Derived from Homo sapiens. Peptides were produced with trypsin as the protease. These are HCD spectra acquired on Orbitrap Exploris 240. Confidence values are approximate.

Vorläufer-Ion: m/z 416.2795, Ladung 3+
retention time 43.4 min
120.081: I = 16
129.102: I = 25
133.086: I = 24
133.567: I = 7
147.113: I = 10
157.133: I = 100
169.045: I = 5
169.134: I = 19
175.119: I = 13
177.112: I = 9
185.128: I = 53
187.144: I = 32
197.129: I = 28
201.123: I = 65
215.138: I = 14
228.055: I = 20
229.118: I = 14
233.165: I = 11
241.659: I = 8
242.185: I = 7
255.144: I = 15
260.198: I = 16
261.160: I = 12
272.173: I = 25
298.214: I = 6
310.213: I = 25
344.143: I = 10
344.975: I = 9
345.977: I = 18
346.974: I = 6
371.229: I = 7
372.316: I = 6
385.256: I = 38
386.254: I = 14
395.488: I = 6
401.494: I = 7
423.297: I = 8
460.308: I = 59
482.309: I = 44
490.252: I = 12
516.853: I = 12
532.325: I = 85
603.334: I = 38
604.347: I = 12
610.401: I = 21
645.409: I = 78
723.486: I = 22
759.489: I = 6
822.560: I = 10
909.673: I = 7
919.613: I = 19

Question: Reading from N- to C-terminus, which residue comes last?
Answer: R, arginine.

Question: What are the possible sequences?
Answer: LTLPVIKPPLR
Posterior probability: 0.99

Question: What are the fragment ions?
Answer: 460.308 is y8++ | 482.309 is y4+ | 385.256 is y3+ | 187.144 is a2+ | 197.129 is b2-H2O+ | 310.213 is b3-H2O+ | 723.486 is y6+ | 610.401 is y5+ | 919.613 is y8+ | 215.138 is b2+ | 175.119 is y1+ | 516.853 is y9++ | 822.560 is y7+ | 423.297 is int(LPVI) | 241.659 is y4++

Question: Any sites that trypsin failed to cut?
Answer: None present.

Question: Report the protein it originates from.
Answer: Dual specificity calcium/calmodulin-dependent 3',5'-cyclic nucleotide phosphodiesterase 1C (PDE1C, Q14123), residues 650 to 660.

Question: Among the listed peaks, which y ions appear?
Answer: y1, y3, y4, y5, y6, y7, y8 and y9.

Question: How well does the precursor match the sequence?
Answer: The m/z should be 416.2797 in theory, so the error is -0.5 ppm.